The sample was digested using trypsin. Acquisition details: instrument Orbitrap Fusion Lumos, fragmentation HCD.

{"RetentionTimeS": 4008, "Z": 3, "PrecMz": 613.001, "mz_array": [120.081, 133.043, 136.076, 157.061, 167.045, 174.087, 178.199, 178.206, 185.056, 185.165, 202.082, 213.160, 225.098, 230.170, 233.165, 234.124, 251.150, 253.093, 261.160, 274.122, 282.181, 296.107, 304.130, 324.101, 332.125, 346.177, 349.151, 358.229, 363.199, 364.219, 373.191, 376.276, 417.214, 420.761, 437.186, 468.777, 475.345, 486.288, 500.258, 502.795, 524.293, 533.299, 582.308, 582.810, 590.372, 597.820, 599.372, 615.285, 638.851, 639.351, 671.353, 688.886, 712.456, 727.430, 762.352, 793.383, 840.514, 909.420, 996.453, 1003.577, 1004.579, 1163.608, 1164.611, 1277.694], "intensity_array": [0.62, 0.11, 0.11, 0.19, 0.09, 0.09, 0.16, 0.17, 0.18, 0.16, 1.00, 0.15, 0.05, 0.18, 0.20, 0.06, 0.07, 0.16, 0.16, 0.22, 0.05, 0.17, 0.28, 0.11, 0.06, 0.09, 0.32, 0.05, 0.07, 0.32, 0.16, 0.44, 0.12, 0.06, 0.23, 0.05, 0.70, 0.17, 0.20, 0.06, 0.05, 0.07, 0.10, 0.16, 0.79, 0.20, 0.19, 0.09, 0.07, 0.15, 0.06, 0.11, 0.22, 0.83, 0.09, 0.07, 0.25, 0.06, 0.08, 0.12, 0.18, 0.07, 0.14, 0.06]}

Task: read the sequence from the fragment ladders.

The precursor is at m/z 613.001, its charge is 3+, and its neutral mass is 1835.981 Da.

y series, C-terminal residue first, counted from water plus a proton (19.018):
y1 376.276: +357.258 = K(+229.16)
y2 475.345: +99.069 = V
y3 590.372: +115.027 = D
y4 727.430: +137.058 = H
y5 840.514: +113.084 = L/I
y6 1003.577: +163.063 = Y
y7 1163.608: +160.031 = C(+57.02)
Taking the last y ion from MH+ leaves 673.38 = a gap, left open

b ions in order from the N-terminus, measured from a proton (1.007):
b2 202.082: +201.075 = a gap, perhaps N + S
b3 349.151: +147.069 = F

Across the two ladders, b 349.151 to the complement of y 1163.608: 325.24 = a gap, left open

From these steps alone: {201.075}F{325.24}C(cam)YLHDVK(tmt). I and L are not distinguished.

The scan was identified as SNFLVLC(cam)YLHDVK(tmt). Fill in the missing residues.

201.075 = SN (calculated 201.075)
325.24 = LVL (calculated 325.237)
Total: 1835.981 Da calculated, 1835.981 Da from the precursor.

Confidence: 99%
Annotated peaks: immonium F (120.081); immonium C(cam) (133.043); immonium Y (136.076); a2 (174.087); b2-NH3 (185.056); LV-CO internal (185.165); b2 (202.082); LV internal (213.160); HD-CO internal (225.098); tag ion (230.170); FL-CO internal (233.165); LH internal (251.150); HD internal (253.093); FL internal (261.160); LC(cam) internal (274.122); C(cam)Y-CO internal (296.107); C(cam)Y internal (324.101); b3-NH3 (332.125); b3 (349.151); y4^2 (364.219); VLC(cam) internal (373.191); y1 (376.276); y5^2 (420.761); LC(cam)Y internal (437.186); y2 (475.345); y7^2 (582.308); y3 (590.372); y8^2 (638.851); y4 (727.430); y5 (840.514); y6 (1003.577); y7 (1163.608)